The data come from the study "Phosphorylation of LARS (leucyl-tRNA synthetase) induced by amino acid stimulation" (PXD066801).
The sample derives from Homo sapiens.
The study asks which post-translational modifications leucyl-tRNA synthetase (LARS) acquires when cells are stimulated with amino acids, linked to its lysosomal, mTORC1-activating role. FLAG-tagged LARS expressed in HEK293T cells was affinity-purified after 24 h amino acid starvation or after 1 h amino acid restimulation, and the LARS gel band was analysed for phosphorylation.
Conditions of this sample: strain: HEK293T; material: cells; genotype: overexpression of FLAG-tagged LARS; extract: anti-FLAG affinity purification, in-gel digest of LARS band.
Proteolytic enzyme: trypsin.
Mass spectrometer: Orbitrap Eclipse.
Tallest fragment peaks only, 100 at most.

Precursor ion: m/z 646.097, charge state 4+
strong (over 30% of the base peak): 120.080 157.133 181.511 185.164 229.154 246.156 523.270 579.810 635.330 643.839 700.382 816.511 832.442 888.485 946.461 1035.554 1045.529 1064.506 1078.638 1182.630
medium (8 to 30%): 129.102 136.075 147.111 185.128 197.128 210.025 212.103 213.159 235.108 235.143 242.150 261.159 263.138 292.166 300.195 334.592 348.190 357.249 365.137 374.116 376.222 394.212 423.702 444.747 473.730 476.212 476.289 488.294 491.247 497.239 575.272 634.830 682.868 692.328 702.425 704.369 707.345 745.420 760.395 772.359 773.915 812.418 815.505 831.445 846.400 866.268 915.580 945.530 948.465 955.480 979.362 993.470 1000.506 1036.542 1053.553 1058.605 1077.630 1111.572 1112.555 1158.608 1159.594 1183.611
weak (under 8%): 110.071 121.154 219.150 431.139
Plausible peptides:
1. AIYKPVTDFFLQLVDAGKVDDAR, 99%
PTMs: none
Theoretical neutral mass: 2580.3588 Da
Intensity explained: 52%
Bonds covered: 16 of 22
Source protein: Leucine-rich PPR motif-containing protein, mitochondrial (LRPPRC, P42704)
Residues: 1249-1271
Taxon: Homo sapiens
Termini: one end was not made by the enzyme
Stretches of unproven order: A1-I2, P5-V6, T7-D8, G17-K18, A22-R23
Assignments: 120.080: imm. F, 136.075: imm. Y, 157.133: a2, 185.128: b2, 185.164: int(LV-CO), 197.128: int(PV), 213.159: int(LV), 242.150: int(LQ), 246.156: y2, 261.159: int(FL), 292.166: int(YK), 348.190: b3, 444.747: b8(2+), 473.730: y9(2+), 476.212: y4, 476.289: b4, 523.270: y10(2+), 575.272: y5, 579.810: y11(2+), 634.830: y12-H2O(2+), 635.330: y12-NH3(2+), 643.839: y12(2+), 700.382: y13(2+), 707.345: int(PVTDFF), 760.395: y7, 773.915: y14(2+), 831.445: y8, 888.485: b8, 946.461: y9, 955.480: y17(2+), 1035.554: b9, 1045.529: y10, 1053.553: y19(2+), 1158.608: y11, 1159.594: b21-H2O(2+), 1182.630: b10